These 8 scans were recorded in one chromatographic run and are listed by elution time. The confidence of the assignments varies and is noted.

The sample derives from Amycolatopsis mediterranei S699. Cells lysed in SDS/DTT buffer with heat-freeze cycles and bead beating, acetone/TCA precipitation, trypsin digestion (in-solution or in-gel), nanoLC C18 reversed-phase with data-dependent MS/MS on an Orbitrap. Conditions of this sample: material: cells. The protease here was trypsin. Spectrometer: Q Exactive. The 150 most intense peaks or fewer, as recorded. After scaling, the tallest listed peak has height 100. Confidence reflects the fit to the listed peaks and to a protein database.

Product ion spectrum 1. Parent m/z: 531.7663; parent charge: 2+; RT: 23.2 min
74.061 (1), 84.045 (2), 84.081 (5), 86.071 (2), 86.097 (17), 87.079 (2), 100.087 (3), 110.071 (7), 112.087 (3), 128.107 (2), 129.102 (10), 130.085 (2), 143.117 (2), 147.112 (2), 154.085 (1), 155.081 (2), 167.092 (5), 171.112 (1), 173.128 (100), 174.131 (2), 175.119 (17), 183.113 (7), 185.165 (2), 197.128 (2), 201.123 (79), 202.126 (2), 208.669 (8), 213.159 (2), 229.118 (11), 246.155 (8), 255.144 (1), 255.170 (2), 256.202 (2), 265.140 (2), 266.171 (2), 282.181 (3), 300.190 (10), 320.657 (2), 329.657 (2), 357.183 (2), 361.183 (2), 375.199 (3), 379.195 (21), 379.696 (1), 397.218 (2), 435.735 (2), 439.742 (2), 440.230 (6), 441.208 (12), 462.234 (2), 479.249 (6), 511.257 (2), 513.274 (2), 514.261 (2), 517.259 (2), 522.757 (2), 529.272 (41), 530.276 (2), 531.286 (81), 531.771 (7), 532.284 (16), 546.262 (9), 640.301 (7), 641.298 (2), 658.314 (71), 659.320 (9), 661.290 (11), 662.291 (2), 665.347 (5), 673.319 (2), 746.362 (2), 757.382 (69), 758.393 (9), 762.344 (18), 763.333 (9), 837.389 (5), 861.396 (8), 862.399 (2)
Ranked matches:
- VTVTDGNAER at M+1: confident, 99%
Chemical formula: C42H72N14O18
Bonds covered: 6 of 9
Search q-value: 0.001
Explained peaks: 74.061 (Imm-T) | 84.045 (Imm-E-H2O) | 112.087 (Imm-R-NH3) | 173.128 (a2) | 174.131 (a2 13C) | 175.119 (y1) | 183.113 (b2-H2O) | 201.123 (b2) | 202.126 (b2 13C) | 282.181 (b3-H2O) | 300.190 (b3) | 357.183 (y3-H2O) | 375.199 (y3) | 522.757 (p-NH3^2+) | 546.262 (y5) | 661.290 (y6) | 662.291 (y6 13C) | 762.344 (y7) | 861.396 (y8) | 862.399 (y8 13C)

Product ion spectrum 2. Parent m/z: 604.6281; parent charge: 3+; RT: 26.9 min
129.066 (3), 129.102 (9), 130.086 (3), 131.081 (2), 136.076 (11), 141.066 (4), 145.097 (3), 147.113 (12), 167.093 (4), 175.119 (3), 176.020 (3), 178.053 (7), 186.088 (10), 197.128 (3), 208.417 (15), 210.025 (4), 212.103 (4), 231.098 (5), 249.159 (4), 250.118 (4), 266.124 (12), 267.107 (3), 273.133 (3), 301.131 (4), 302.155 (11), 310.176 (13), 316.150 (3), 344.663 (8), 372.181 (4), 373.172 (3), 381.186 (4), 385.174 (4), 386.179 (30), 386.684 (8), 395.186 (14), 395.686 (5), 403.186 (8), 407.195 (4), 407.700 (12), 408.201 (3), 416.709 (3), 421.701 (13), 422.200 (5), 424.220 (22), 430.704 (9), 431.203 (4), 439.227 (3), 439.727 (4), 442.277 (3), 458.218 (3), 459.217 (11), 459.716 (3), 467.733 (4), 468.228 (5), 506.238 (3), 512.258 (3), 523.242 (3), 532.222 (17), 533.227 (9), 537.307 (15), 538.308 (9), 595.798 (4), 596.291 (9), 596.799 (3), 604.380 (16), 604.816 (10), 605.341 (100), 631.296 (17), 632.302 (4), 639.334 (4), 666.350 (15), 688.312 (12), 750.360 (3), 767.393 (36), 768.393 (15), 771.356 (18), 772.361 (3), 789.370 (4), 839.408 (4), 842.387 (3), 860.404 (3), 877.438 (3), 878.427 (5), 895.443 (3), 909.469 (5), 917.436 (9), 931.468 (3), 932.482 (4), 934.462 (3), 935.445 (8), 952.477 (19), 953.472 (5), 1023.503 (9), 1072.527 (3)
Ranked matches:
- (cam)-AHHEVGTAGQTEINYK: leaning, 65%
- AH(cam)HEVGTAGQTEINYK: doubtful, 20%
- something unlisted: doubtful, 15%
Explained peaks for the first candidate: 129.066 (b1) | 129.102 (y1-H2O) | 130.086 (y1-NH3) | 136.076 (Imm-Y) | 147.113 (y1) | 186.088 (internal GQ) | 231.098 (internal TE) | 266.124 (b2) | 267.107 (internal HE) | 310.176 (y2) | 316.150 (b5^2+) | 344.663 (b6^2+) | 385.174 (b3-H2O) | 386.179 (b7-H2O^2+) | 386.684 (b7-H2O^2+ 13C) | 395.186 (b7^2+) | 395.686 (b7^2+ 13C) | 403.186 (b3) | 407.195 (y3-NH3) | 421.701 (b8-H2O^2+) | 422.200 (b8-H2O^2+ 13C) | 424.220 (y3) | 430.704 (b8^2+) | 431.203 (b8^2+ 13C) | 439.227 (y7-H2O^2+) | 459.217 (b9^2+) | 459.716 (b9^2+ 13C) | 467.733 (y8-H2O^2+) | 468.228 (y8-NH3^2+) | 512.258 (y9^2+) | 523.242 (b10^2+) | 532.222 (b4) | 533.227 (b4 13C) | 537.307 (y4) | 538.308 (y4 13C) | 631.296 (b5) | 632.302 (b5 13C) | 666.350 (y5) | 688.312 (b6) | 750.360 (y6-NH3) | 767.393 (y6) | 768.393 (y6 13C) | 771.356 (b7-H2O) | 772.361 (b7-H2O 13C) | 789.370 (b7) | 842.387 (b8-H2O) | 860.404 (b8) | 877.438 (y7-H2O) | 878.427 (y7-NH3) | 895.443 (y7) | 917.436 (b9) | 934.462 (y8-H2O) | 935.445 (y8-NH3) | 952.477 (y8) | 1023.503 (y9)

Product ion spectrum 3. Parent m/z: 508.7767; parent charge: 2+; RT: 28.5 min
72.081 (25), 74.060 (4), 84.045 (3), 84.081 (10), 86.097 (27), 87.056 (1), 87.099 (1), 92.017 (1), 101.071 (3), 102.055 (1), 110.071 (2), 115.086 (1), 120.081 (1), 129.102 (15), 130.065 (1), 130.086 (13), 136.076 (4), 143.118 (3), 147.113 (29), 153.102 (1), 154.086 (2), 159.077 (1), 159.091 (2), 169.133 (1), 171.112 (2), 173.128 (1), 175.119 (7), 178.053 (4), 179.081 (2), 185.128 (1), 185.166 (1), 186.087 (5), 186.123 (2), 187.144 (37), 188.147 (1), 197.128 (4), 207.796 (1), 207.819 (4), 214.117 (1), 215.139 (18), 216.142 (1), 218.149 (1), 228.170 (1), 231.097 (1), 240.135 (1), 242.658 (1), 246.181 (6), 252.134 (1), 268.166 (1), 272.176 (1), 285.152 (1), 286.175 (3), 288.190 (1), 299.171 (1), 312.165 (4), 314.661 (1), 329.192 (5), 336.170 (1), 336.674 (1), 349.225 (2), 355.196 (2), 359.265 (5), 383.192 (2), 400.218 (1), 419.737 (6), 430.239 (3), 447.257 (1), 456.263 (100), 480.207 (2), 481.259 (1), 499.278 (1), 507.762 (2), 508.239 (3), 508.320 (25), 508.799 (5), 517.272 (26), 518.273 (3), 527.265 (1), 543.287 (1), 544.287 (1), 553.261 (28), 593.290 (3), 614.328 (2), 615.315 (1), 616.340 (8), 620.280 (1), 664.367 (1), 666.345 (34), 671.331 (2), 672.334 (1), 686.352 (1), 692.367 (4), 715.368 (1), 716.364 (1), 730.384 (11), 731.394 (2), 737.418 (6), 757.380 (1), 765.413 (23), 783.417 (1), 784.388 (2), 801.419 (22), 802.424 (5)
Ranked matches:
- TLANVSTPGR at M+1: fairly confident, 90%
Chemical formula: C42H74N14O15
Bonds covered: 7 of 9
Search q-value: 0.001
Explained peaks: 72.081 (Imm-V) | 74.060 (a1) | 86.097 (Imm-L/I) | 87.056 (Imm-N) | 87.099 (Imm-L/I 13C) | 175.119 (y1) | 187.144 (a2) | 188.147 (a2 13C) | 197.128 (b2-H2O) | 215.139 (b2) | 216.142 (b2 13C) | 268.166 (b3-H2O) | 286.175 (b3) | 299.171 (internal LAN) | 312.165 (y3-NH3) | 329.192 (y3) | 383.192 (b4-NH3) | 400.218 (b4) | 430.239 (y4) | 517.272 (y5) | 518.273 (y5 13C) | 616.340 (y6) | 730.384 (y7) | 731.394 (y7 13C) | 783.417 (y8-H2O) | 784.388 (y8-NH3) | 801.419 (y8) | 802.424 (y8 13C)

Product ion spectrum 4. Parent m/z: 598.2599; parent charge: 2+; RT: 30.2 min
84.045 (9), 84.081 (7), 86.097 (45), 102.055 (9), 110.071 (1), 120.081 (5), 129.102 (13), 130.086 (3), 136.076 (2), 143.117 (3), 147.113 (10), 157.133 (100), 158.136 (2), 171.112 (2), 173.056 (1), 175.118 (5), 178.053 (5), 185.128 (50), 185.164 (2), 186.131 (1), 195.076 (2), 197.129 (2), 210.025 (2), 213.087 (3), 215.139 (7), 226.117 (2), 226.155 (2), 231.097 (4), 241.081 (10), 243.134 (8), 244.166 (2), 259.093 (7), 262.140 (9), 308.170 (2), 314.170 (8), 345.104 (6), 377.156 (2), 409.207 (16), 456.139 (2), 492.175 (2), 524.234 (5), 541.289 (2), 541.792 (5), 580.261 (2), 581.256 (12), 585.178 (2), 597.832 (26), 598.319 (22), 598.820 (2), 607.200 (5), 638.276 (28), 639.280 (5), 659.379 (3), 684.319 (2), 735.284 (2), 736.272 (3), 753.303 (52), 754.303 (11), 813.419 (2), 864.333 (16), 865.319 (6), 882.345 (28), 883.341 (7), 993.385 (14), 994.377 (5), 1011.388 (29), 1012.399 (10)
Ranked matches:
- ALEEN(deam)GGDFDK: confident, 99%
Chemical formula: C50H74N12O22
Mass error: +1.0 ppm
Bonds covered: 9 of 10
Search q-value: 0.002
Explained peaks: 84.045 (Imm-E-H2O) | 84.081 (Imm-K-NH3) | 86.097 (Imm-L/I) | 102.055 (Imm-E) | 120.081 (Imm-F) | 129.102 (y1-H2O) | 130.086 (y1-NH3) | 147.113 (y1) | 157.133 (a2) | 158.136 (a2 13C) | 173.056 (internal N(deam)G) | 185.128 (b2) | 186.131 (b2 13C) | 215.139 (internal LE-CO) | 231.097 (internal EE-CO) | 241.081 (internal EE-H2O) | 243.134 (internal LE) | 259.093 (internal EE) | 262.140 (y2) | 314.170 (b3) | 345.104 (internal N(deam)GGD) | 377.156 (y7^2+) | 409.207 (y3) | 524.234 (y4) | 581.256 (y5) | 638.276 (y6) | 639.280 (y6 13C) | 736.272 (y7-NH3) | 753.303 (y7) | 754.303 (y7 13C) | 864.333 (y8-H2O) | 865.319 (y8-NH3) | 882.345 (y8) | 883.341 (y8 13C) | 993.385 (y9-H2O) | 1011.388 (y9) | 1012.399 (y9 13C)

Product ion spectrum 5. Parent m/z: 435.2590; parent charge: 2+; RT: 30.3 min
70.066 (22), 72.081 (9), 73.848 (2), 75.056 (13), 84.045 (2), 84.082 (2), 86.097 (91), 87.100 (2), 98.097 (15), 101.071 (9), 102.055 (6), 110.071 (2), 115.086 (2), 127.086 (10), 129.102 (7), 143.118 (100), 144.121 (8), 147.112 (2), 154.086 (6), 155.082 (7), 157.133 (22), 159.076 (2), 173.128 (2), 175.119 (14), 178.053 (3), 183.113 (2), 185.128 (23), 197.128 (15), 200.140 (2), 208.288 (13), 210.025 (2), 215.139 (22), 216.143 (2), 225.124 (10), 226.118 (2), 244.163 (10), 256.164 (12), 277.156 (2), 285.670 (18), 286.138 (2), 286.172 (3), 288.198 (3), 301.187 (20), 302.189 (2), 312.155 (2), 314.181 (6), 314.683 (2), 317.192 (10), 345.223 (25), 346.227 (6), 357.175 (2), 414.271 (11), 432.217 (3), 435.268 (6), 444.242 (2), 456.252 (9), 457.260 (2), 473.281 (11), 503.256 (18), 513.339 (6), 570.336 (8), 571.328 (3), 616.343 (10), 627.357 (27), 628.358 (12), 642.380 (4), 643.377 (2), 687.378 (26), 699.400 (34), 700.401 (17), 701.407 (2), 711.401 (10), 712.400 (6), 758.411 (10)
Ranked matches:
- (cam)-IGEVIGPK: leaning, 75%
- something unlisted: doubtful, 25%
Explained peaks: 70.066 (Imm-P) | 72.081 (Imm-V) | 84.045 (Imm-E-H2O) | 84.082 (Imm-K-NH3) | 86.097 (Imm-L/I) | 87.100 (Imm-L/I 13C) | 102.055 (Imm-E) | 127.086 (internal GP-CO) | 129.102 (y1-H2O) | 143.118 (a1) | 144.121 (a1 13C) | 147.112 (y1) | 155.082 (internal GP) | 200.140 (a2) | 244.163 (y2) | 286.138 (internal GEV) | 301.187 (y3) | 302.189 (y3 13C) | 357.175 (b3) | 414.271 (y4) | 513.339 (y5) | 642.380 (y6) | 699.400 (y7) | 700.401 (y7 13C) | 701.407 (y7 13C2)

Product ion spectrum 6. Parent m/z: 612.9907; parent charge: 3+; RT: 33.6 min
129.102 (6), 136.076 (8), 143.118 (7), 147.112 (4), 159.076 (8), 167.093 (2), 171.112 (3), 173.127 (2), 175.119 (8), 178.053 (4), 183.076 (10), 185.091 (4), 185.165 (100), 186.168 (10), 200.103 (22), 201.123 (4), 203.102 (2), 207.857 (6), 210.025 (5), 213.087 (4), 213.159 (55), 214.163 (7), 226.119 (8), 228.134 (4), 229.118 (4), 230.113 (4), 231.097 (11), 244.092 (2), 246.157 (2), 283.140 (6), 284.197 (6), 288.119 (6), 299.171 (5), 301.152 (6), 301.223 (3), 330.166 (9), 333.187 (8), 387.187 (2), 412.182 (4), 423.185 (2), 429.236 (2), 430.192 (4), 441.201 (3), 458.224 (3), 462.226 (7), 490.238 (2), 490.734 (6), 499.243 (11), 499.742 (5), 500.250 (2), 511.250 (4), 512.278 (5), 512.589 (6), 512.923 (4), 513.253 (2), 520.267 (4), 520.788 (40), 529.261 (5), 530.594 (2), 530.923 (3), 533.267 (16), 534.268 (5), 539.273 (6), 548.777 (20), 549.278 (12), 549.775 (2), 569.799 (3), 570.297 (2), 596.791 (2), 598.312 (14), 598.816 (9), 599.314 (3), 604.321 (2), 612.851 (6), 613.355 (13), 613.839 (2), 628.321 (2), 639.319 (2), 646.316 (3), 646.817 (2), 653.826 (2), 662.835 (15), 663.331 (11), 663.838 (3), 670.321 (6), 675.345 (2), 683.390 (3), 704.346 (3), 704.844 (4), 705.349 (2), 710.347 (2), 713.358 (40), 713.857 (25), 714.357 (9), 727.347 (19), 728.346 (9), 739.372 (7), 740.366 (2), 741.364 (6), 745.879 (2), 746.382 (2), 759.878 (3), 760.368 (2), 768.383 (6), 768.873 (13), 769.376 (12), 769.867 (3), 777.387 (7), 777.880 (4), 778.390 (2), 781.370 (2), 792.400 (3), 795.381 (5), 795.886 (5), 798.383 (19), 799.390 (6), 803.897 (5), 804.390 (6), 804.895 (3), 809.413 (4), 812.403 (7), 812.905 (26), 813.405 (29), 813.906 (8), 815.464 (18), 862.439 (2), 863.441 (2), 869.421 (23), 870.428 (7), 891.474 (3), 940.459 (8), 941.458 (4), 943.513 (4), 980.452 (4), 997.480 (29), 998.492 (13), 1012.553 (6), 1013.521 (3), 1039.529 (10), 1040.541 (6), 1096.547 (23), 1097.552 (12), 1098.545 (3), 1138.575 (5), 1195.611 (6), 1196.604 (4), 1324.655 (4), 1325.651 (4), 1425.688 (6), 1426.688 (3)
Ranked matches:
- LVAQTEVVQAAH(cam)AESAR: leaning, 75%
- something unlisted: doubtful, 25%
Explained peaks: 143.118 (internal VA-CO) | 159.076 (internal SA) | 171.112 (internal VA) | 175.119 (y1) | 185.165 (a2) | 186.168 (a2 13C) | 200.103 (internal AQ) | 201.123 (internal EV-CO) | 203.102 (internal TE-CO) | 213.087 (internal TE-H2O) | 213.159 (b2) | 214.163 (b2 13C) | 228.134 (internal VQ) | 229.118 (internal EV) | 230.113 (internal QT) | 231.097 (internal TE) | 246.157 (y2) | 283.140 (internal AQT-H2O) | 284.197 (b3) | 288.119 (internal AES) | 299.171 (internal VAQ) | 301.152 (internal AQT) | 330.166 (internal TEV) | 333.187 (y3) | 429.236 (internal TEVV) | 430.192 (internal AQTE) | 458.224 (internal QTEV) | 462.226 (y4) | 490.238 (y9-H2O^2+) | 490.734 (y9-NH3^2+) | 499.243 (y9^2+) | 499.742 (y9^2+ 13C) | 533.267 (y5) | 534.268 (y5 13C) | 548.777 (y10^2+) | 549.278 (y10^2+ 13C) | 549.775 (y10^2+ 13C2) | 598.312 (y11^2+) | 598.816 (y11^2+ 13C) | 599.314 (y11^2+ 13C2) | 653.826 (y12-H2O^2+) | 662.835 (y12^2+) | 663.331 (y12^2+ 13C) | 663.838 (y12^2+ 13C2) | 704.346 (y13-H2O^2+) | 704.844 (y13-NH3^2+) | 705.349 (y13-NH3^2+ 13C) | 713.358 (y13^2+) | 713.857 (y13^2+ 13C) | 714.357 (y13^2+ 13C2) | 727.347 (y6) | 728.346 (y6 13C) | 768.383 (y14-H2O^2+) | 768.873 (y14-NH3^2+) | 769.376 (y14-NH3^2+ 13C) | 777.387 (y14^2+) | 798.383 (y7) | 799.390 (y7 13C) | 803.897 (y15-H2O^2+) | 804.390 (y15-NH3^2+) | 804.895 (y15-NH3^2+ 13C) | 812.905 (y15^2+) | 813.405 (y15^2+ 13C) | 813.906 (y15^2+ 13C2) | 862.439 (y16^2+) | 869.421 (y8) | 870.428 (y8 13C) | 980.452 (y9-NH3) | 997.480 (y9) | 998.492 (y9 13C) | 1096.547 (y10) | 1097.552 (y10 13C) | 1195.611 (y11) | 1196.604 (y11 13C) | 1324.655 (y12) | 1325.651 (y12 13C)

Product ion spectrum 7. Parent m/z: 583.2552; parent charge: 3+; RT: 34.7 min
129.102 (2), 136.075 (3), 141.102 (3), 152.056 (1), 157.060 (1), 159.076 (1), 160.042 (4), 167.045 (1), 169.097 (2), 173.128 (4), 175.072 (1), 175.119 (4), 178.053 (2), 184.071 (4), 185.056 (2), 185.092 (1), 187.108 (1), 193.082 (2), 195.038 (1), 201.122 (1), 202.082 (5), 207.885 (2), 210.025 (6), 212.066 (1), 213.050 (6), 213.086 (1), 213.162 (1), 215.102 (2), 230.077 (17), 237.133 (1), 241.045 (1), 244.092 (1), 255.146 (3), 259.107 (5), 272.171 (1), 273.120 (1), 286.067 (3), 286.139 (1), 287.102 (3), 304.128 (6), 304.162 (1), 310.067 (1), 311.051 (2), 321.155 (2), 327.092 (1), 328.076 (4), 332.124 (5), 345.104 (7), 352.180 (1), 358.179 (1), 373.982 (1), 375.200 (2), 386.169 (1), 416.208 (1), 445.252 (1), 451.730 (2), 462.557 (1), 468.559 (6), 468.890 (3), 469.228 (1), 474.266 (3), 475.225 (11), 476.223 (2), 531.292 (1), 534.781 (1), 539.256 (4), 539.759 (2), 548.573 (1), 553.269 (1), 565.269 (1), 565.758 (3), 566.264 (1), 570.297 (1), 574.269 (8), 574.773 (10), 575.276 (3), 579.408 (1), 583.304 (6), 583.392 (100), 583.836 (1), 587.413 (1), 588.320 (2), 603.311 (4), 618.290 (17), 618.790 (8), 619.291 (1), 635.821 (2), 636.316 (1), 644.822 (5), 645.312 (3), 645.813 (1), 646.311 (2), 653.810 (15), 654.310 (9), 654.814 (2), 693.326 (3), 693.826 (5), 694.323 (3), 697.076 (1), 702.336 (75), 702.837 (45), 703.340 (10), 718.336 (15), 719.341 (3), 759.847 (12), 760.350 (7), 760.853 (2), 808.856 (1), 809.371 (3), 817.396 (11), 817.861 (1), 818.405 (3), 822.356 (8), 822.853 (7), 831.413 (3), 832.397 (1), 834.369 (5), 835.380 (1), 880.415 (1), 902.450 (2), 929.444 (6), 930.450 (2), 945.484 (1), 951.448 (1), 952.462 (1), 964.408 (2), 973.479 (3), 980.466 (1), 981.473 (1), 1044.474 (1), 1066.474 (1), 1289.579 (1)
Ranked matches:
- NDDPASASRPFDANRD: fairly confident, 90%
Chemical formula: C70H106N24O29
Mass error: -6.8 ppm
Bonds covered: 8 of 15
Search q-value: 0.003
Explained peaks: 141.102 (internal PA-CO) | 159.076 (internal AS) | 169.097 (internal PA) | 185.092 (internal DP-CO) | 202.082 (a2) | 212.066 (b2-H2O) | 213.050 (b2-NH3) | 213.086 (internal DP) | 230.077 (b2) | 273.120 (y2-NH3) | 327.092 (b3-H2O) | 328.076 (b3-NH3) | 345.104 (b3) | 468.559 (y13^3+) | 468.890 (y13^3+ 13C) | 469.228 (y13^3+ 13C2) | 475.225 (y4) | 476.223 (y4 13C) | 539.256 (y9^2+) | 539.759 (y9^2+ 13C) | 570.297 (internal PASASR) | 574.773 (y10^2+) | 575.276 (y10^2+ 13C) | 618.290 (y11^2+) | 618.790 (y11^2+ 13C) | 619.291 (y11^2+ 13C2) | 653.810 (y12^2+) | 654.310 (y12^2+ 13C) | 654.814 (y12^2+ 13C2) | 693.326 (y13-H2O^2+) | 693.826 (y13-NH3^2+) | 694.323 (y13-NH3^2+ 13C) | 702.336 (y13^2+) | 702.837 (y13^2+ 13C) | 703.340 (y13^2+ 13C2) | 759.847 (y14^2+) | 760.350 (y14^2+ 13C) | 760.853 (y14^2+ 13C2) | 834.369 (y7) | 835.380 (y7 13C) | 1289.579 (y12-NH3)

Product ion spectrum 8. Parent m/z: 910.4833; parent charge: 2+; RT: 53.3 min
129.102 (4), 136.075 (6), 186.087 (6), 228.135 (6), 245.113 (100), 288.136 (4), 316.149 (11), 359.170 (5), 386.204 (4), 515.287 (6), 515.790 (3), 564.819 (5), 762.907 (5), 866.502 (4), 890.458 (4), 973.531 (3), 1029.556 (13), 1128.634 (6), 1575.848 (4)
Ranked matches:
- ANVTKPVVGYVAGFTAPE: fairly confident, 90%
Chemical formula: C84H130N20O25
Mass error: +0.2 ppm
Bonds covered: 7 of 17
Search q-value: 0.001
Explained peaks: 136.075 (Imm-Y) | 186.087 (b2) | 228.135 (internal VAG) | 245.113 (y2) | 316.149 (y3) | 386.204 (b4) | 515.287 (b10^2+) | 515.790 (b10^2+ 13C) | 564.819 (b11^2+) | 866.502 (b9) | 1029.556 (b10) | 1128.634 (b11) | 1575.848 (b16)